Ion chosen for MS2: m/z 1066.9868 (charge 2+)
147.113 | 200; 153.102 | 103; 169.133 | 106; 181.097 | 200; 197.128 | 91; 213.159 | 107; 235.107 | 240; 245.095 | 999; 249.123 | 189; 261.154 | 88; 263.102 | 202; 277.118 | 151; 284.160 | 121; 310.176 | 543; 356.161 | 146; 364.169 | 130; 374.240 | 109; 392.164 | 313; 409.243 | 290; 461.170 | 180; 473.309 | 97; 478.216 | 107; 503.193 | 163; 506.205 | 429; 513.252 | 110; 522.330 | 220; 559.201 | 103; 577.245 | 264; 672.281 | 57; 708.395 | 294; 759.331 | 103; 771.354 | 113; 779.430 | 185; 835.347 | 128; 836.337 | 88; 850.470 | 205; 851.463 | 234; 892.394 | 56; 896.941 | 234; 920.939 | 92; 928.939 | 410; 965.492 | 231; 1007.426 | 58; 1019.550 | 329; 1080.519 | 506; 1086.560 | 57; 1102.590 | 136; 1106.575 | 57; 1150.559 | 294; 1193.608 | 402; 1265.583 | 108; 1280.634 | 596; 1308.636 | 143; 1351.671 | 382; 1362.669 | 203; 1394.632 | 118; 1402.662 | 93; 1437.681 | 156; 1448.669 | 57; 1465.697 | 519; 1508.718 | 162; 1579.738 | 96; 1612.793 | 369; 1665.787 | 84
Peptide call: EFPM[Oxidation]FNASIDDAAGEIVYK, probability 60%; EFPM[Oxidation]FNASIDDAAGELVYK, probability 30%
These differ only by I and L, which have the same mass.
Observed mass: 2131.959 Da
Peak labels (best match):
147.113 | 200 <y1>; 153.102 | 103 <none>; 169.133 | 106 <none>; 181.097 | 200 <none>; 197.128 | 91 <none>; 213.159 | 107 <IV internal>; 235.107 | 240 <none>; 245.095 | 999 <PM[Oxidation] internal>; 249.123 | 189 <a2>; 261.154 | 88 <none>; 263.102 | 202 <none>; 277.118 | 151 <b2>; 284.160 | 121 <none>; 310.176 | 543 <y2>; 356.161 | 146 <b3-H2O>; 364.169 | 130 <none>; 374.240 | 109 <none>; 392.164 | 313 <FPM[Oxidation] internal>; 409.243 | 290 <y3>; 461.170 | 180 <none>; 473.309 | 97 <none>; 478.216 | 107 <none>; 503.193 | 163 <b4-H2O>; 506.205 | 429 <PM[Oxidation]FN internal>; 513.252 | 110 <none>; 522.330 | 220 <y4>; 559.201 | 103 <none>; 577.245 | 264 <PM[Oxidation]FNA internal>; 672.281 | 57 <none>; 708.395 | 294 <y6>; 759.331 | 103 <none>; 771.354 | 113 <none>; 779.430 | 185 <y7>; 835.347 | 128 <b7-H2O>; 836.337 | 88 <none>; 850.470 | 205 <y8>; 851.463 | 234 <none>; 892.394 | 56 <none>; 896.941 | 234 <y17-CH4SO++>; 920.939 | 92 <none>; 928.939 | 410 <y17++>; 965.492 | 231 <y9>; 1007.426 | 58 <none>; 1019.550 | 329 <none>; 1080.519 | 506 <y10>; 1086.560 | 57 <none>; 1102.590 | 136 <none>; 1106.575 | 57 <none>; 1150.559 | 294 <none>; 1193.608 | 402 <y11>; 1265.583 | 108 <none>; 1280.634 | 596 <y12>; 1308.636 | 143 <none>; 1351.671 | 382 <y13>; 1362.669 | 203 <none>; 1394.632 | 118 <none>; 1402.662 | 93 <none>; 1437.681 | 156 <none>; 1448.669 | 57 <none>; 1465.697 | 519 <none>; 1508.718 | 162 <none>; 1579.738 | 96 <none>; 1612.793 | 369 <y15>; 1665.787 | 84 <none>

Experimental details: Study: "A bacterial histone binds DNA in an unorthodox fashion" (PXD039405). Sample conditions: organism: Bdellovibrio bacteriovorus; material: cells; extract: whole cell extract; method: Q Exactive, HCD, 120 min gradient. Proteins were subjected to digestion with trypsin. MS2 fragmentation method: HCD.